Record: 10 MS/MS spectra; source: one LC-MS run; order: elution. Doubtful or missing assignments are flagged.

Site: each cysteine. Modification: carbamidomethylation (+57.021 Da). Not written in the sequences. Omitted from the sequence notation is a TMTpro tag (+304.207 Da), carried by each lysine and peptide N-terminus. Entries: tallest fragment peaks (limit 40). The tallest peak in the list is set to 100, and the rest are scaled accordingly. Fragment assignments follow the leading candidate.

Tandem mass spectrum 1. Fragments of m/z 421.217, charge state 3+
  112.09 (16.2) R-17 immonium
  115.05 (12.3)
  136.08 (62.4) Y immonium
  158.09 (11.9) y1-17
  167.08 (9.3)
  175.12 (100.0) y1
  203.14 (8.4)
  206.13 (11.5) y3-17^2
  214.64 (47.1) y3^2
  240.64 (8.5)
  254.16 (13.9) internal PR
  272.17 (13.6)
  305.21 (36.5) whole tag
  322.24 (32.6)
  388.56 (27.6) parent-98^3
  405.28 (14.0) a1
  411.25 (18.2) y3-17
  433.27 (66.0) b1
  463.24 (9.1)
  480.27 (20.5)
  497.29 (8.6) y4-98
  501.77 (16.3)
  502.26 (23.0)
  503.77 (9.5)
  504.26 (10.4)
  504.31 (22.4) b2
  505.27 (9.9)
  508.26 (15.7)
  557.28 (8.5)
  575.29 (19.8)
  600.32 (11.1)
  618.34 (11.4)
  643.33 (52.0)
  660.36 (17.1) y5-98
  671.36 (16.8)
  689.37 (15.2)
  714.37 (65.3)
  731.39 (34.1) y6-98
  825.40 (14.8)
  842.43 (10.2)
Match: QAYS[Phospho]PRR
Est. probability: 0.95
Mods: phosphorylation on S4; Intensity explained: 54%; Source protein: Thyroid hormone receptor-associated protein 3 (THRAP3, Q9Y2W1); Organism: Homo sapiens

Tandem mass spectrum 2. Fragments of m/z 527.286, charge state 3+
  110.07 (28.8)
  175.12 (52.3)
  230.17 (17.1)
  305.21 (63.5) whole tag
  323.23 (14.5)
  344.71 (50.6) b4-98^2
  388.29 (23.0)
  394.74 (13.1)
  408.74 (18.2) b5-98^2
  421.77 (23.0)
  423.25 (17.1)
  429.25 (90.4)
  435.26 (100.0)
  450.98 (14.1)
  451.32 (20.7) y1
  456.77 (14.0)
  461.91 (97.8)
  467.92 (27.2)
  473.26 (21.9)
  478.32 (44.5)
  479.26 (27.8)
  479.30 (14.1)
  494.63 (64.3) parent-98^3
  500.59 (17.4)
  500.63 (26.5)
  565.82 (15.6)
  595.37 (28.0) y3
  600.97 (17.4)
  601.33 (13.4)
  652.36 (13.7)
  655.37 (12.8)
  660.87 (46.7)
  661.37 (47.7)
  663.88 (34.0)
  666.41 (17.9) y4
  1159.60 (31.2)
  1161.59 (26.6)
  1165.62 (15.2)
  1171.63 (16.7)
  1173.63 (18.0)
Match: RSAS[Phospho]QAGSK
Est. probability: 0.90
Other possibilities: RS[Phospho]ASQAGSK (0.05)
Mods: phosphorylation on S4; Intensity explained: 21%; Source protein: Centromere protein V (CENPV, Q7Z7K6); Organism: Homo sapiens

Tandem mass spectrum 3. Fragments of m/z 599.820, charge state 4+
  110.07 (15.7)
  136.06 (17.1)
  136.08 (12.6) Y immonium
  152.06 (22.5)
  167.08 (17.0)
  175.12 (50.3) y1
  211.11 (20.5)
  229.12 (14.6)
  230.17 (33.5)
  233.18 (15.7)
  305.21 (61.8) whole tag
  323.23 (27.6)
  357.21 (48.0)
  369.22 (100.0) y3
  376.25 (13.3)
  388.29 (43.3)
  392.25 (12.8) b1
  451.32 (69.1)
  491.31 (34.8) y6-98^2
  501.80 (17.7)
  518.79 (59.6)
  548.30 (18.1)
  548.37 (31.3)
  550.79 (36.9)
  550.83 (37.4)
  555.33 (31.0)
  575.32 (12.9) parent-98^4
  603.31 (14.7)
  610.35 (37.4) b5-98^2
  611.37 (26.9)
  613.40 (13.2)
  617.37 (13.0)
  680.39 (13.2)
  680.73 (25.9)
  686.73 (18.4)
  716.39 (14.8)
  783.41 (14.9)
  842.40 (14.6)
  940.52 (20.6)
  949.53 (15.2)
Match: SYKYS[Phospho]PKT[Phospho]PPR
Est. probability: 0.85
Mods: phosphorylation on S5 and phosphorylation on T8; Intensity explained: 29%

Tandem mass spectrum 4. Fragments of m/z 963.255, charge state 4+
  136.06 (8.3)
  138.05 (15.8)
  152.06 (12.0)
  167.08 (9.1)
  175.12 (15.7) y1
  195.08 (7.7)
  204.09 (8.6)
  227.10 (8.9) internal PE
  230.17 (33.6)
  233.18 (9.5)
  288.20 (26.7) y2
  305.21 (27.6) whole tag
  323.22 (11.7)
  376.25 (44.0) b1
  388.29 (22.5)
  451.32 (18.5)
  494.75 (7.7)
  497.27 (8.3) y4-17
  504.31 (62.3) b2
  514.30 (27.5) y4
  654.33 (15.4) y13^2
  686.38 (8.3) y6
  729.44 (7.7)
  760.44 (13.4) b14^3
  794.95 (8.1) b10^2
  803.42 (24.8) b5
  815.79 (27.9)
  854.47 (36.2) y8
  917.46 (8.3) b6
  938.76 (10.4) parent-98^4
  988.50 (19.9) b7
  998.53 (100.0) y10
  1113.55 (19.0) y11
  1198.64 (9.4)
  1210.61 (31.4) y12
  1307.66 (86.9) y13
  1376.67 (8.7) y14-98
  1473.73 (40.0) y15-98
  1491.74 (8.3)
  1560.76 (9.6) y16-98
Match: AQPSDNAPAKGNKSPS[Phospho]PPDGSPAATPEIR
Est. probability: 0.70
Other possibilities: AQPSDNAPAKGNKS[Phospho]PSPPDGSPAATPEIR (0.25)
Source protein: Myc box-dependent-interacting protein 1 (BIN1, O00499); Organism: Homo sapiens

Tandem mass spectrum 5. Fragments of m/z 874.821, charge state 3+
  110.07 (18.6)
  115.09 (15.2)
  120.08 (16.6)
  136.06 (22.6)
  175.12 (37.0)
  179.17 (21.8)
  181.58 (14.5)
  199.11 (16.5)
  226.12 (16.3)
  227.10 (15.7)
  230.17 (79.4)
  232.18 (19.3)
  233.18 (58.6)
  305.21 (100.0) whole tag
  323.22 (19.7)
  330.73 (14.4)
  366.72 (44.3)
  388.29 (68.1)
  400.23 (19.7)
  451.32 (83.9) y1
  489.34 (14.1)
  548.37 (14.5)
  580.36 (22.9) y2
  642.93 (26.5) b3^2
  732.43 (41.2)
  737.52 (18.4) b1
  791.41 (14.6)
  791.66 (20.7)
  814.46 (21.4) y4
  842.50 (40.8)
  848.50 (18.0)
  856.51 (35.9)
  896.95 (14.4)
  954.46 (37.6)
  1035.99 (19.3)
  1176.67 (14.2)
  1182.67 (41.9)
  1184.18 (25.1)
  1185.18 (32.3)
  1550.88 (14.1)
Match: KKDELS[Phospho]DYAEK
Est. probability: 0.90
Mods: phosphorylation on S6; Intensity explained: 23%; Source protein: Transcriptional regulator ATRX (ATRX, P46100); Organism: Homo sapiens

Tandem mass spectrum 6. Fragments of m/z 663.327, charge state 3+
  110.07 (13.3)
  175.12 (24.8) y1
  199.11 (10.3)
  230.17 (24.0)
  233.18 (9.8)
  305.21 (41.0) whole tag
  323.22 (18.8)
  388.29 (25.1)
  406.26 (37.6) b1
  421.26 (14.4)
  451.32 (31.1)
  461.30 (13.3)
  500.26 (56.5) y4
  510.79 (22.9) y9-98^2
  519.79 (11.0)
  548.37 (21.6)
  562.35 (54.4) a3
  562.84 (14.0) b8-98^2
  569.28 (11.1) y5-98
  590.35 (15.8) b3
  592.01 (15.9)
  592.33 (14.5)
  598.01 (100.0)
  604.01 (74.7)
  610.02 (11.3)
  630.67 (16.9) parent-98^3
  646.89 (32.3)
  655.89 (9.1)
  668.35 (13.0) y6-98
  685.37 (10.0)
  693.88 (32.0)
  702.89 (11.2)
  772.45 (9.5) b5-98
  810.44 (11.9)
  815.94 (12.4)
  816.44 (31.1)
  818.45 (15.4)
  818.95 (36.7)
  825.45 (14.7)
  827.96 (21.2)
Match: TPSIS[Phospho]PVRVS[Phospho]PNNR
Est. probability: 0.95
Mods: phosphorylation on S5 and phosphorylation on S10; Intensity explained: 33%; Source protein: Catenin delta-2 (CTNND2, Q9UQB3); Organism: Homo sapiens

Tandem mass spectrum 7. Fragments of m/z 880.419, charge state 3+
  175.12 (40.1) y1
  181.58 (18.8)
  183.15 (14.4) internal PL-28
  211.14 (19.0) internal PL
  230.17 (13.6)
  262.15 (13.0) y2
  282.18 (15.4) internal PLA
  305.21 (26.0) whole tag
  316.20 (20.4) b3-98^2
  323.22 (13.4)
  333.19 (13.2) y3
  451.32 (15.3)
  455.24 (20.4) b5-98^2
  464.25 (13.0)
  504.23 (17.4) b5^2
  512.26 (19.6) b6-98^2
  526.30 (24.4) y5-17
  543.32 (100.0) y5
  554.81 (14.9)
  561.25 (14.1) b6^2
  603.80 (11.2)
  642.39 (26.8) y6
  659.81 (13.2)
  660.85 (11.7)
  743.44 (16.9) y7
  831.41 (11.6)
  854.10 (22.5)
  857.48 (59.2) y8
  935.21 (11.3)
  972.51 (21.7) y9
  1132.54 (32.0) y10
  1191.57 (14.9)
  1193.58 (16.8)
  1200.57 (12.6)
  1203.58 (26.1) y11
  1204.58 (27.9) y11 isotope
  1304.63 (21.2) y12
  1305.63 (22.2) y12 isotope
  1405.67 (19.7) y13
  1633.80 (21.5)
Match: T[Phospho]RSYDNLTTACDNTVPLASR
Est. probability: 0.60
Other possibilities: TRS[Phospho]YDNLTTACDNTVPLASR (0.40)
Source protein: Phosphatidylinositol-3,5-bisphosphate 3-phosphatase MTMR3 (MTMR3, Q13615); Organism: Homo sapiens

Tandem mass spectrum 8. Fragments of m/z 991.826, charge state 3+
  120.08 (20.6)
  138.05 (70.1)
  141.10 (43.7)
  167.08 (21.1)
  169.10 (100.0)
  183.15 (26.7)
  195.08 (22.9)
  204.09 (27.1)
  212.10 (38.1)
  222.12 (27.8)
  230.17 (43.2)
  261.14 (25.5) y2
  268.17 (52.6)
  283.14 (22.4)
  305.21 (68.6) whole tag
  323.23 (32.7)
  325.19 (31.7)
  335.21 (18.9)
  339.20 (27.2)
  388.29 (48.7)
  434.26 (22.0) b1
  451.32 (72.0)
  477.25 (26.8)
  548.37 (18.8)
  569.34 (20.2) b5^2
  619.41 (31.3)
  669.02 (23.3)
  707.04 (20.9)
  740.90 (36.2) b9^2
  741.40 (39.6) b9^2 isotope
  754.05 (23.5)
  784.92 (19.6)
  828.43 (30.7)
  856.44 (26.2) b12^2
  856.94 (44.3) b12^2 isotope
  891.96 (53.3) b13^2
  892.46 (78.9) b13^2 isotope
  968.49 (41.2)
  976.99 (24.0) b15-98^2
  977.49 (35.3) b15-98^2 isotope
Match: EKEAAGGNDSSGATS[Phospho]PINPAVALE
Est. probability: 0.75
Other possibilities: EKEAAGGNDSSGAT[Phospho]SPINPAVALE (0.15)
Source protein: Neural cell adhesion molecule L1 (L1CAM, P32004); Organism: Homo sapiens

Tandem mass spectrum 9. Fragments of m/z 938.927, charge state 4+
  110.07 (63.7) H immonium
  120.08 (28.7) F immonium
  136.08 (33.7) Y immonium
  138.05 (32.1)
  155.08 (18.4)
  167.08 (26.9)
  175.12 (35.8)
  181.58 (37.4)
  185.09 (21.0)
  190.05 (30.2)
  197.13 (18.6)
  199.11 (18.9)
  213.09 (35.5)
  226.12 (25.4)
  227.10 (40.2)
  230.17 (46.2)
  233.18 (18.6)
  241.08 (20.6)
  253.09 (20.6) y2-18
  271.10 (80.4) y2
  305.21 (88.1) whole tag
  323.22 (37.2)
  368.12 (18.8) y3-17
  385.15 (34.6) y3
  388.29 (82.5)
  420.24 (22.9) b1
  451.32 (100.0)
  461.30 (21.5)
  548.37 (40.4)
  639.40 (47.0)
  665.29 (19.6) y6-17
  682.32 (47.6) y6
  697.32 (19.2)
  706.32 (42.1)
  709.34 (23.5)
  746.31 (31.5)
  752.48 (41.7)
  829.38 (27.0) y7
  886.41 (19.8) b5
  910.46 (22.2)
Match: DTYSDRS[Phospho]GSSS[Phospho]PDSEITELKFPSINHD
Est. probability: 0.05
Other possibilities: DTYSDRSGSS[Phospho]S[Phospho]PDSEITELKFPSINHD (0.05); DTYSDRSGSSS[Phospho]PDS[Phospho]EITELKFPSINHD (0.05); DTYSDRSGS[Phospho]SS[Phospho]PDSEITELKFPSINHD (0.05)

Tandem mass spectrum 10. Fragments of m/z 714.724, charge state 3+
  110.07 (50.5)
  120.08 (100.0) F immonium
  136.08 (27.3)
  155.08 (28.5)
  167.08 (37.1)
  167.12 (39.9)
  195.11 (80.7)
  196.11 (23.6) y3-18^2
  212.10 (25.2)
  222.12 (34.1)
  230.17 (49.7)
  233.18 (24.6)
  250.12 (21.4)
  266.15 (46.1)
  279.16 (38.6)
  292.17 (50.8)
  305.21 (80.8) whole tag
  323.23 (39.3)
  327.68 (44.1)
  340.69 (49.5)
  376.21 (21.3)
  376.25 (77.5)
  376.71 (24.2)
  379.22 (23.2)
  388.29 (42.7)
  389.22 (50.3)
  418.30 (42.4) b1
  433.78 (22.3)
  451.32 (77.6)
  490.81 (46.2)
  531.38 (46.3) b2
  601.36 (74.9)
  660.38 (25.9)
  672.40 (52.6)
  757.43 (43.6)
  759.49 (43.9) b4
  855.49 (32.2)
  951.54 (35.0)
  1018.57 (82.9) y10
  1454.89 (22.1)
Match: LLLDTS[Phospho]PPGGVVLSSFR
Est. probability: 0.70
Other possibilities: LLLDT[Phospho]SPPGGVVLSSFR (0.20)
Source protein: Ral guanine nucleotide dissociation stimulator-like 2 (RGL2, O15211); Organism: Homo sapiens

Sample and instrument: Sample origin: Homo sapiens. Proteolysis: trypsin. MS/MS on Orbitrap Fusion Lumos, fragmentation by HCD.